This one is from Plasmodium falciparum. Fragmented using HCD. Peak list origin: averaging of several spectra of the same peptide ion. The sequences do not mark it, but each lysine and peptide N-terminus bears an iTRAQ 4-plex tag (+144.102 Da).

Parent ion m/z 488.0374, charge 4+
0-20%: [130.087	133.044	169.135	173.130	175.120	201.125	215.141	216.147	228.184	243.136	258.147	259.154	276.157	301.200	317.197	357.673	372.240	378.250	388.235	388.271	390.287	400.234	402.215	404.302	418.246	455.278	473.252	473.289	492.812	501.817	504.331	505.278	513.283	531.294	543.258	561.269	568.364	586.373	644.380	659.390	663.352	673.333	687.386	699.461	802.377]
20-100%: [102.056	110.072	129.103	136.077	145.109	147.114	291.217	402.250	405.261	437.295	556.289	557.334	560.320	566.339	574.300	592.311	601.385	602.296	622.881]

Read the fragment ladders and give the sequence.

Neutral precursor mass: 1948.120 Da, from m/z 488.0374 at charge 4+.

From the C-terminus, the y series, with water plus one proton (19.018) as its origin:
y1 291.217: +272.199 = K(+144.10)
y2 405.261: +114.044 = N
y3 504.331: +99.070 = V
y4 601.385: +97.054 = P
End of the y ladder to MH+: 1347.74 = unidentified residues

We read the b series from the N-terminus, starting from a proton (1.007):
b1 216.147: +215.140 = A with the terminal +144.10
b2 317.197: +101.050 = T
b3 418.246: +101.049 = T
b4 505.278: +87.032 = S
b5 592.311: +87.033 = S

Given the precursor mass, the b ion at 592.311 and the y ion at 601.385 break bonds that are 756.44 apart: unidentified residues

These steps get as far as ATTSS<gap 756.44>PVNK, leaving the gaps open.

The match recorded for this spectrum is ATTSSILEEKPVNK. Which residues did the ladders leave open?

756.44: ILEEK[+144.1021], 756.450 by calculation
Peptide mass: 1948.121 Da (calculated).

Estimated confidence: 99%
Identified fragments: 102.056 = imm E | 145.109 = intact tag | 173.130 = internal SI-28 | 201.125 = internal SI | 215.141 = internal LE-28 | 216.147 = b1 | 243.136 = internal LE | 291.217 = y1 | 317.197 = b2 | 388.235 = y2-17 | 400.234 = b3-18 | 402.250 = internal EK | 405.261 = y2 | 418.246 = b3 | 437.295 = y5^2 | 492.812 = y6-18^2 | 501.817 = y6^2 | 504.331 = y3 | 505.278 = b4 | 513.283 = internal EEK-18 | 531.294 = internal EEK | 557.334 = y7-18^2 | 566.339 = y7^2 | 574.300 = b5-18 | 592.311 = b5 | 601.385 = y4 | 622.881 = y8^2 | 644.380 = internal LEEK | 687.386 = b6-18